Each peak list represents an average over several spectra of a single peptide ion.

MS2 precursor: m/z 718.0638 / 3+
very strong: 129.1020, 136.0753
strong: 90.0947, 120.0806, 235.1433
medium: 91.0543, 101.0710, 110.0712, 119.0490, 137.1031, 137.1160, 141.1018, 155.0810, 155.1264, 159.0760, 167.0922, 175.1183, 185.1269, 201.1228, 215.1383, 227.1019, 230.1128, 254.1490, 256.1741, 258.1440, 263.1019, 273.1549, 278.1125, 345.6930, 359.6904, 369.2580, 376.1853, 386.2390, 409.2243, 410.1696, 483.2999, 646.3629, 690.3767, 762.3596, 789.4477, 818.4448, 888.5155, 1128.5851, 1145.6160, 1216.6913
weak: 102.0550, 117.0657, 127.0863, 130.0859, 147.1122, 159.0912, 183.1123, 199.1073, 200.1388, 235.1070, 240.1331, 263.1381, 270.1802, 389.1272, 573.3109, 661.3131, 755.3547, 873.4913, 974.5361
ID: YVPEDR(+10)PIVVTGAVYNLTK(+8) - fairly high, 90%
Mods: a heavy SILAC label on R6 and a heavy SILAC label on K19; Monoisotopic mass: 2151.1695 Da; Bond coverage: 8 of 18; Source protein: Ferrichrome outer membrane transporter/phage receptor (fhuA, P06971); Protein positions: 560-578; Organism: Escherichia coli
Ions assigned: 102.06 = Imm-E, 136.08 = Imm-Y, 137.12 = y(1)-H2O, 155.13 = y(1), 230.11 = internal-TGA, 235.14 = a(2), 240.13 = internal-VTG-H2O, 256.17 = y(2), 258.14 = internal-VTG, 263.14 = b(2), 369.26 = y(3), 483.30 = y(4), 646.36 = y(5), 873.49 = y(8), 974.54 = y(9)

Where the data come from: This one is from Escherichia coli. These are HCD spectra.